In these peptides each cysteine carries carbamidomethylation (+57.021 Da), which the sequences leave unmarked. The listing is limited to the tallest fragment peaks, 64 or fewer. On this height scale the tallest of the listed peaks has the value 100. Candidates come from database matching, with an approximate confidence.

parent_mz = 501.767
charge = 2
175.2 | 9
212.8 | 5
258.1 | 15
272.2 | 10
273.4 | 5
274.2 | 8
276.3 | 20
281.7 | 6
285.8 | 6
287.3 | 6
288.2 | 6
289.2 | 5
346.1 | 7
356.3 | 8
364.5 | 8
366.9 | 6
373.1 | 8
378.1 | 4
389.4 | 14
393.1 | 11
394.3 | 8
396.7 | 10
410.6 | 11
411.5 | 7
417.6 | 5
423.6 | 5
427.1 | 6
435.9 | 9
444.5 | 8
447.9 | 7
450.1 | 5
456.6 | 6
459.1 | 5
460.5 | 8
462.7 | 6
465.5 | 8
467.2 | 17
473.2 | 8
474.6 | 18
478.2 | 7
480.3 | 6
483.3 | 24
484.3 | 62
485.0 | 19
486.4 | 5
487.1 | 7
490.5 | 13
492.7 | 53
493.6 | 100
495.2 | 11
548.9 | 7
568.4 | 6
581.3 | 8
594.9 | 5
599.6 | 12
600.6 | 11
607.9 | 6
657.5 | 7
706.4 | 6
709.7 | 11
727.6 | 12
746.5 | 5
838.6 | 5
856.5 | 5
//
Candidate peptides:
#1 KFQLP[+15.9949]PAAD	30%
#2 KFQLPP[+15.9949]AAD	20%
#3 RAQEELEK	10%
Identified fragments (best match): 492.7 [precursor-18^2], 276.3 [y(3) or b(2)], 727.6 [b(6) or y(7)], 486.4 [y(5)]

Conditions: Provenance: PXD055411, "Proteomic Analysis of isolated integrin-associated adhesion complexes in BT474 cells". Biological source: Homo sapiens. MS instrument: LTQ FT. Expect fragment mass errors of up to 0.5 m/z.